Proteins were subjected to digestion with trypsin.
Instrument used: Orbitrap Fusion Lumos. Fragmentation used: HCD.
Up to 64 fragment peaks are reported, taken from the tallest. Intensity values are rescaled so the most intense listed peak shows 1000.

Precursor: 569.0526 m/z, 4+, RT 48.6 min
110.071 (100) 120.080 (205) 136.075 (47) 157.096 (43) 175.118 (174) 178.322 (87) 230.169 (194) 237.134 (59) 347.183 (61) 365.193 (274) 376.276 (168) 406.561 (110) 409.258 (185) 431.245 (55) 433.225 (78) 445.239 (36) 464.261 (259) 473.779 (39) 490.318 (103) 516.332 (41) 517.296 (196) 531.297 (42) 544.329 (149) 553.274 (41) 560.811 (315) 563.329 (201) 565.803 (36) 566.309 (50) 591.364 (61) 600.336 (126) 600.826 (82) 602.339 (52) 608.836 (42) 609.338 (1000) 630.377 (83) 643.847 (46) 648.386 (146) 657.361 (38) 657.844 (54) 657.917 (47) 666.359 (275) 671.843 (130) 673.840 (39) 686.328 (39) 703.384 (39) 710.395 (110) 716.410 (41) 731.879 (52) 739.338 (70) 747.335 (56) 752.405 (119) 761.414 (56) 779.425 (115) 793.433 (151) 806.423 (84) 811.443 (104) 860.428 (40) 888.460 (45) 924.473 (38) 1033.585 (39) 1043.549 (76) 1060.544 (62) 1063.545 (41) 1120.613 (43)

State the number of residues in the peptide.
18 residues in total.

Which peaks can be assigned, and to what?
175.118 is y1 +R, 409.258 is y5²⁺, 473.779 is y6²⁺ +E, 1033.585 is y7 +S, 517.296 is y7²⁺, 1120.613 is y8 +S, 560.811 is y8²⁺, 609.338 is y9²⁺ +P, 406.561 is y9³⁺, 666.359 is y10²⁺ +N, 731.879 is y11²⁺ +M, 365.193 is b3 +NLH, 464.261 is b4 +V, 563.329 is b5 +V, 710.395 is b6 +F, 811.443 is b7 +T, 630.377 is y3-NH3, 600.336 is y9-H2O²⁺, 600.826 is y9-NH3²⁺, 657.844 is y10-NH3²⁺, 347.183 is b3-H2O, 793.433 is b7-H2O, 924.473 is b8-H2O, 237.134 is int(HV), 110.071 is H immonium, 120.080 is F immonium, 230.169 is cleaved tag

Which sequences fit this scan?
NLHVVFTMNPSSEGLK[TMT6plex]DR
Confidence: secure
Other contenders: nothing close

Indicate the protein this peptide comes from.
Cytoplasmic dynein 1 heavy chain 1 (DYNC1H1, Q14204), residues 3061 to 3078.

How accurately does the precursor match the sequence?
m/z (calc) = 569.0532; error = -1.1 ppm.

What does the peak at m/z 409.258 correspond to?
The signal at m/z 409.258 corresponds to y5²⁺, namely the last 5 residues (GLKDR), charge 2+.

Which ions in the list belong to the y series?
y1, y5, y6, y7, y8, y9, y10 and y11.